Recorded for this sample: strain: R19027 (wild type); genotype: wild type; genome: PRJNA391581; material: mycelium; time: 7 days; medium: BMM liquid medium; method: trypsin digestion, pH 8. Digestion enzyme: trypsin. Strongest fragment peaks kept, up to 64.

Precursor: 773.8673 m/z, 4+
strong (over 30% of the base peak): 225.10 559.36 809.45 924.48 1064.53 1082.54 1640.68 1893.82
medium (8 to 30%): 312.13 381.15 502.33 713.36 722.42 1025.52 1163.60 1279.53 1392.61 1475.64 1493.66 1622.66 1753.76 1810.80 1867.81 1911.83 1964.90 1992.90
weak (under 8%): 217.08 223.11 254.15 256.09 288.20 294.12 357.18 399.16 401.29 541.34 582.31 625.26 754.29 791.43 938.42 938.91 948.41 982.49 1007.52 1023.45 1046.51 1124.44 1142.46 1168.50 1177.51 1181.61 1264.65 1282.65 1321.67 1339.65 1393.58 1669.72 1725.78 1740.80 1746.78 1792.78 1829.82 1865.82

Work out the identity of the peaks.
288.20: y2
401.29: y3
502.33: y4
559.36: y5
722.42: y6
809.45: y7
924.48: y8
1025.52: y9
1082.54: y10
1181.61: y11
225.10: b2
312.13: b3
399.16: b4
625.26: b6
754.29: b7
1142.46: b11
1279.53: b12
1392.61: b13
1493.66: b14
1640.68: b15
1753.76: b16
1810.80: b17
1911.83: b18
541.34: y5-H2O
791.43: y7-H2O
1007.52: y9-H2O
1064.53: y10-H2O
1163.60: y11-H2O
582.31: y11-H2O 2+
1264.65: y12-H2O
1321.67: y13-H2O
294.12: b3-H2O
381.15: b4-H2O
1124.44: b11-H2O
1475.64: b14-H2O
1622.66: b15-H2O
1746.78: b17-CH4SO
1792.78: b17-H2O
1893.82: b18-H2O
1992.90: b19-H2O
1725.78: a16
217.08: int ES

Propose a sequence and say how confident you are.
SHSSPEESETAHITM[Oxidation]LGTVGTDSYGTLLR [confident]

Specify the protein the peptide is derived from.
Ribokinase (SMACR_01807, A0A8S9A899), residues 58 to 86.